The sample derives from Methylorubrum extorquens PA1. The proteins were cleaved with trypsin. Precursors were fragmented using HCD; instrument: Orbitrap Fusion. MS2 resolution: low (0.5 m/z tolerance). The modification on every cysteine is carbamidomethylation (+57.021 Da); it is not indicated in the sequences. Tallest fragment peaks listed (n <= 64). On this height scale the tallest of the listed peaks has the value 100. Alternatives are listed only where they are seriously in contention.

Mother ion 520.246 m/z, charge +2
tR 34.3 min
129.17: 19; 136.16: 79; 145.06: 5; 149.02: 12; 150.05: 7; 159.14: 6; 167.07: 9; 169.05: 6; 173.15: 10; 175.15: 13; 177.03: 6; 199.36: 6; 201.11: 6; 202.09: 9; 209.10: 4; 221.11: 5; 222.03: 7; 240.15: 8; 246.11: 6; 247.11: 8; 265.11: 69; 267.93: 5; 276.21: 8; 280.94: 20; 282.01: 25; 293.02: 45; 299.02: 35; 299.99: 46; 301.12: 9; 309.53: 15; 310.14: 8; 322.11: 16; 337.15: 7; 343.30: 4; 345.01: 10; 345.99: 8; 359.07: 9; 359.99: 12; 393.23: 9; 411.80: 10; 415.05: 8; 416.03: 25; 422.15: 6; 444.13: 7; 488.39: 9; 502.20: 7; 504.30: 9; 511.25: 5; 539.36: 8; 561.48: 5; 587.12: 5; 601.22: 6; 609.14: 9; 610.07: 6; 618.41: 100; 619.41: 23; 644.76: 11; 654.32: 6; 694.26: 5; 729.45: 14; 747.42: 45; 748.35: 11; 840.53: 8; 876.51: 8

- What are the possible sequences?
  YEEPQAFR (very high, 99%)

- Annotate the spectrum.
  y(1)+ at 175.15 | y(2)+ at 322.11 | y(3)+ at 393.23 | y(5)+ at 618.41 | y(6)+ at 747.42 | y(7)+ at 876.51 | b(2)+ at 293.02 | b(3)+ at 422.15 | y(4)-NH3+ at 504.30 | a(2)+ at 265.11 | precursor-H2O++ at 511.25 | y(5)+ M+1 at 619.41 | y(6)+ M+1 at 748.35

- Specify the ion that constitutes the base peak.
  m/z 618.41 represents y(5)+, namely the last 5 residues (PQAFR), charge 1+.

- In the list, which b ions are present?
  b2 and b3.

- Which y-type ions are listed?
  y1, y2, y3, y5, y6 and y7.